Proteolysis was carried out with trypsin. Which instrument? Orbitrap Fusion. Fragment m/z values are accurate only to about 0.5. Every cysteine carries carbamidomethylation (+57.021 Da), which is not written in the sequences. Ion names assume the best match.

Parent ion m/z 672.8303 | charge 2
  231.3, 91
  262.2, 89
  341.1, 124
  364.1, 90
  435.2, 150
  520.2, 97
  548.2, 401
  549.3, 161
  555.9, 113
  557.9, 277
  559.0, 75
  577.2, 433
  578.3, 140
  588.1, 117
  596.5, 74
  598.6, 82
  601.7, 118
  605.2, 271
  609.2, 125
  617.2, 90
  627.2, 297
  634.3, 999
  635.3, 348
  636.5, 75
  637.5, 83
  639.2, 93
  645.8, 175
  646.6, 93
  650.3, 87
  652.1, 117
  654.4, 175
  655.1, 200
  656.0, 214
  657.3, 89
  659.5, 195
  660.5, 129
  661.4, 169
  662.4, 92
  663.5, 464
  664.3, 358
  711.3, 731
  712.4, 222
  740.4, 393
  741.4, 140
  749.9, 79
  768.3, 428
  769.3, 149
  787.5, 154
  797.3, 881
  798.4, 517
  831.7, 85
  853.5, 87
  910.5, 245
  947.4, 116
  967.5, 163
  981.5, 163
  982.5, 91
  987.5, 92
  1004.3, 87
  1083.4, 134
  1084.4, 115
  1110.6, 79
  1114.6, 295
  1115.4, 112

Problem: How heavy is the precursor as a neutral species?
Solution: With 1.00728 as the proton mass, (m/z − 1.00728) × 2 = 1343.646 Da.

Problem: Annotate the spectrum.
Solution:
y2 +SR: 262.2
y5 +PAF: 577.2
y6 +G: 634.3
y7 +Y: 797.3
y8 +L: 910.5
y9 +A: 981.5
y10 +E: 1110.6
y10++: 555.9
y11++ +Y: 637.5
b3 +AYE: 364.1
b4 +A: 435.2
b5 +L: 548.2
b6 +Y: 711.3
b7 +G: 768.3
b10 +PAF: 1083.4
y6-NH3: 617.2
a5: 520.2
prec-H2O++: 663.5
b5 iso1: 549.3
y5 iso1: 578.3
y6 iso1: 635.3
b6 iso1: 712.4
b7 iso1: 769.3
y7 iso1: 798.4
y9 iso1: 982.5
b10 iso1: 1084.4

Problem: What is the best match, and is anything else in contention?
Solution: AYEALYGPAFSR, probability 99%

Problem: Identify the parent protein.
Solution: Small ribosomal subunit protein uS5c (KP509_31G051100, A0A8T2QZX0), residues 82 to 93.